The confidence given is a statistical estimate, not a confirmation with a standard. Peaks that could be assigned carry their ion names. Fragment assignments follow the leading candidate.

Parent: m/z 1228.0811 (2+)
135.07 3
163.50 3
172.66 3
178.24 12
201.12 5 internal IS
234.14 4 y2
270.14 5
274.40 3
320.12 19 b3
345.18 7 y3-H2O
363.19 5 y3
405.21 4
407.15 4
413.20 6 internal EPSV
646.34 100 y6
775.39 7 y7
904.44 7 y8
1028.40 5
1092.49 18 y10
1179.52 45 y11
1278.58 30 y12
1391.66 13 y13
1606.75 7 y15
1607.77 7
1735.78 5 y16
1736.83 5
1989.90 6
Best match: GFDISSLESQIVSGMEEPSVESK, high, 99%
PTMs: none | Elemental formula: C104H167N25O41S | Backbone bonds with an ion: 12 of 22 | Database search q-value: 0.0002 | Protein: Protein lava lamp-like (LOC113508037, A0A7E5X0V2) | Measured neutral mass: 2454.148 Da

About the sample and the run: Species in the dataset: Spodoptera frugiperda and Trichoplusia ni. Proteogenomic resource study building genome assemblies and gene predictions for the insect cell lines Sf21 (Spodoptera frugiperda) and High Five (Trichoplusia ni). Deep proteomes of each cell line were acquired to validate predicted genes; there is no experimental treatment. The sample: strain: High Five; material: cells; extract: tryptic peptides, high pH reversed-phase prefractionated; method: MaxQuant Andromeda peak list, HCD FTMS. Proteins were digested with trypsin. Charge deconvolution was applied to those fragments whose charge was readable.